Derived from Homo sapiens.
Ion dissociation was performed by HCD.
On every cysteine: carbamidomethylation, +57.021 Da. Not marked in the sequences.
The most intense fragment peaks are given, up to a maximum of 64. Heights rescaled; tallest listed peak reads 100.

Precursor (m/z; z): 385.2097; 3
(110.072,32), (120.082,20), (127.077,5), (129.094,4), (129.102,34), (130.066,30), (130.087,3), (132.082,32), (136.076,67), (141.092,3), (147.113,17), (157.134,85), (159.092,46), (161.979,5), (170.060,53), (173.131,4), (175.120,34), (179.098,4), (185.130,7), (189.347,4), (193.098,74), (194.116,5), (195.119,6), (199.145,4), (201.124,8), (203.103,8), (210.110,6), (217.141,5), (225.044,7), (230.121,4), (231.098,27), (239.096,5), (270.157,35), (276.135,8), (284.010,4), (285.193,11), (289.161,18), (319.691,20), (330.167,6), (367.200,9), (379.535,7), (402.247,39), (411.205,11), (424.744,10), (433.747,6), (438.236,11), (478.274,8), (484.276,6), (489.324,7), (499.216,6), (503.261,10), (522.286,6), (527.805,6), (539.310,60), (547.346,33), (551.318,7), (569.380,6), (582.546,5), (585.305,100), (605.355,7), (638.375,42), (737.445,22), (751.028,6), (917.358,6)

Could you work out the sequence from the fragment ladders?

For the precursor at m/z 385.2097 in charge state 3+, the neutral mass is 1152.607 Da.

y ladder from the C-terminus, baseline water + proton = 19.018:
y1 175.120: +156.102 = R
y2 289.161: +114.041 = N
y3 402.247: +113.086 = L/I
y4 539.310: +137.063 = H
y5 638.375: +99.065 = V
y6 737.445: +99.070 = V
Difference between MH+ and the last y ion: 416.17 = unidentified residues

Sequence with mass gaps: [gap 416.17]VVHLNR. I and L are not distinguished.

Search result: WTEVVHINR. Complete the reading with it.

- WTE: calculated 416.170, observed 416.17
The whole peptide comes to 1152.604 Da, against 1152.607 measured.

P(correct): 99%
Fragment matches: imm. H (110.072) | imm. W (159.092) | y1 (175.120) | y4(2+) (270.157) | y2 (289.161) | y5(2+) (319.691) | int. TEV (330.167) | p-NH3(3+) (379.535) | y3 (402.247) | y7-H2O(2+) (424.744) | y7(2+) (433.747) | y8(2+) (484.276) | y4-NH3 (522.286) | y4 (539.310) | y5 (638.375) | y6 (737.445)